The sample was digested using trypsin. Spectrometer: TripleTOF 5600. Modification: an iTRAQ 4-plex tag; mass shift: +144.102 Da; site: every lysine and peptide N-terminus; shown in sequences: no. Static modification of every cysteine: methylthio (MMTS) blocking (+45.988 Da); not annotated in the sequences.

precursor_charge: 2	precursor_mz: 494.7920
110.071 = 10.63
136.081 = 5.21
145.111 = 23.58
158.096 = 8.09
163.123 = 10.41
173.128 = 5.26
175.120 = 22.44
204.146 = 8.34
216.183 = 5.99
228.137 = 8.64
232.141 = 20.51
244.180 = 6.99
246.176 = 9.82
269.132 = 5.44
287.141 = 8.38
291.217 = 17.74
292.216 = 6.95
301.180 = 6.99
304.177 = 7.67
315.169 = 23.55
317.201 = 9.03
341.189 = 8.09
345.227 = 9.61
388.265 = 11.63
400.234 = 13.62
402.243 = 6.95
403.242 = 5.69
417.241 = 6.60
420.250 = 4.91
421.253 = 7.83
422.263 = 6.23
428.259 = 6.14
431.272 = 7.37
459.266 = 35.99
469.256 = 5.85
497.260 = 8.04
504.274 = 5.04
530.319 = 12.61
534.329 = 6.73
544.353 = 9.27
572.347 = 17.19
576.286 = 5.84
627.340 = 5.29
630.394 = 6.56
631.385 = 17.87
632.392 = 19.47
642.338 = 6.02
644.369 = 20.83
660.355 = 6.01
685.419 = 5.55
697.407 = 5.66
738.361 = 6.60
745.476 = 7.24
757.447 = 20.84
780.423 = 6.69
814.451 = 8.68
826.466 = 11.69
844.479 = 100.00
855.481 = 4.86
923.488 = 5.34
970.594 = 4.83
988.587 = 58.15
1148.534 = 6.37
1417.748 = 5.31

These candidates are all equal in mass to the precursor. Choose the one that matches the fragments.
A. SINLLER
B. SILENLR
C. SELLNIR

Final answer: A, SINLLER.

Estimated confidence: 99%
What each peak is:
  175.120 y1
  417.241 y3
  530.319 y4
  644.369 y5
  757.447 y6
  232.141 b1
  345.227 b2
  459.266 b3
  572.347 b4
  685.419 b5
  627.340 y5-NH3
  204.146 a1
  431.272 a3
  544.353 a4
  988.587 parent